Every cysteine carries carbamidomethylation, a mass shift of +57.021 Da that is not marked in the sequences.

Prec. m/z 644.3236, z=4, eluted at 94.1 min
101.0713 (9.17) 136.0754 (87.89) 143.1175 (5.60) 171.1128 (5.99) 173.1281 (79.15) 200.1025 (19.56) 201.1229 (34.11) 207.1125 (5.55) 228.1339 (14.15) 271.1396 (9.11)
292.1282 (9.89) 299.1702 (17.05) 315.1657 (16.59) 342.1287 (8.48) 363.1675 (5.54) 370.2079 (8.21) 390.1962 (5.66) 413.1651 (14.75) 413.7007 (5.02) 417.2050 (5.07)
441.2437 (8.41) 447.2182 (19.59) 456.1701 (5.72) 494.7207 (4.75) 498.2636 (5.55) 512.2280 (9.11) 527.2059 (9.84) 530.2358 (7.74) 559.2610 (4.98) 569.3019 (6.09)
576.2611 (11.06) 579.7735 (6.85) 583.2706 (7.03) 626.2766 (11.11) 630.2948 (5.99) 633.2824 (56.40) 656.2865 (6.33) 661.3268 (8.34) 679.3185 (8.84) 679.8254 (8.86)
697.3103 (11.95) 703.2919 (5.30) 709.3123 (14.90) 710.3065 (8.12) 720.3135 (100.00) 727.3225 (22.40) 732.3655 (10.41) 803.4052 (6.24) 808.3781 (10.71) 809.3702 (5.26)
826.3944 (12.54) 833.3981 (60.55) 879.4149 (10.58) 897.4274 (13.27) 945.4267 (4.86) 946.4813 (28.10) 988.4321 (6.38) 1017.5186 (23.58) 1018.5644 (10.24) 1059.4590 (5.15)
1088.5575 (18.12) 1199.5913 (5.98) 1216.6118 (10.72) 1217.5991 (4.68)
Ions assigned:
y3 +NEK 390.1962
y4 +G 447.2182
y5 +E 576.2611
y6 +G 633.2824
y7 +S 720.3135
y8 +L 833.3981
y8++ 417.2050
y9 +I 946.4813
y10 +A 1017.5186
y11 +A 1088.5575
y12 +Q 1216.6118
b2 +SI 201.1229
b3 +N 315.1657
b6 +PDE 656.2865
b7 +A 727.3225
b8 +V 826.3944
b9 +A 897.4274
y7-NH3 703.2919
y12-NH3 1199.5913
b7-H2O 709.3123
b8-H2O 808.3781
b8-NH3 809.3702
b9-H2O 879.4149
a2 173.1281
internal-AV-CO 143.1175
internal-AV 171.1128
internal-QA 200.1025
internal-IN 228.1339
internal-QAA 271.1396
internal-AYG 292.1282
internal-AVQ 299.1702
internal-PDE 342.1287
internal-AYGA 363.1675
internal-AAVQ 370.2079
internal-PDEA 413.1651
internal-NPDE 456.1701
internal-PDEAVA 583.2706
immonium Q 101.0713
immonium Y 136.0754
Best match: SINPDEAVAYGAAVQAAILSGEGNEK
Estimated probability: 99%
PTMs: none | Molecular formula: C110H176N30O41 | Calculated mass: 2573.2609 Da | Precursor mass error: +1.7 ppm | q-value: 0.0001 | Neutral mass: 2573.265 Da | Order not fixed by the main ion series: S1-I2, P4-E6, Y10-V14, N24-K26

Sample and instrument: Source organism: Marchantia polymorpha. The sample: run type: fraction series; material: thallus with rhizoids; pooled conditions: Tak-1, Tak-2, Mpfer-1, Mpmri-1; extract: strong cation exchange fractionation; fraction: SCX fraction 5. Cleavage enzyme: trypsin. Mass spectrometer: Q Exactive Plus. Fragmentation method: HCD.